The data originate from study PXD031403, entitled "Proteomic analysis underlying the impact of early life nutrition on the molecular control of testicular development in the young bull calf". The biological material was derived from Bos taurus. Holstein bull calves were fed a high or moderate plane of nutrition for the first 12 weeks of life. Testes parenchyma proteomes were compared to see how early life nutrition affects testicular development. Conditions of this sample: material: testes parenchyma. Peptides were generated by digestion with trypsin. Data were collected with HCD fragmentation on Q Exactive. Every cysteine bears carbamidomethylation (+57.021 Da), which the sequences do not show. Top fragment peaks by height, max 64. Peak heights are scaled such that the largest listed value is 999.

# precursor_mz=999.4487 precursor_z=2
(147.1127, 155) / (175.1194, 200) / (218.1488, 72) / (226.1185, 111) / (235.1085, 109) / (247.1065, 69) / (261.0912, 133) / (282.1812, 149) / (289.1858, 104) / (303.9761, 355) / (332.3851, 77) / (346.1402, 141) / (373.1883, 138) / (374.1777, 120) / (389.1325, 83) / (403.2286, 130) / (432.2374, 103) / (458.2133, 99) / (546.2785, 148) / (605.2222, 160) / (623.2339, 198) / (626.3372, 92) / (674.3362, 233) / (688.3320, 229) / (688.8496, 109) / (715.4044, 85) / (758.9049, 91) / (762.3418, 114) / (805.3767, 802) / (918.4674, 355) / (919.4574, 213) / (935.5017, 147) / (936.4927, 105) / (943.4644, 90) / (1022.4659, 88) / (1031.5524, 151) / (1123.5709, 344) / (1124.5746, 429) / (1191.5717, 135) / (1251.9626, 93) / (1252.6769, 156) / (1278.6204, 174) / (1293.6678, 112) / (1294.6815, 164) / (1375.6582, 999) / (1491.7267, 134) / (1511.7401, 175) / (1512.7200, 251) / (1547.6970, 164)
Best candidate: FSESGDPSCLIMQNWAR
Probability: 0.99
Mods: only the fixed ones; Calculated monoisotopic mass: 1996.8771 Da; Share of listed intensity explained: 50%; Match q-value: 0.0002; Organism: Bos taurus
Peak labels:
- y1, 175.1194
- b2, 235.1085
- b3-H2O, 346.1402
- int. IMQ, 373.1883
- int. ESGD, 389.1325
- y3, 432.2374
- y4, 546.2785
- b6-H2O, 605.2222
- b6, 623.2339
- y5, 674.3362
- y11^2, 688.3320
- y6, 805.3767
- y7, 918.4674
- y8, 1031.5524
- y9, 1191.5717
- y10, 1278.6204
- y11, 1375.6582
- y13, 1547.6970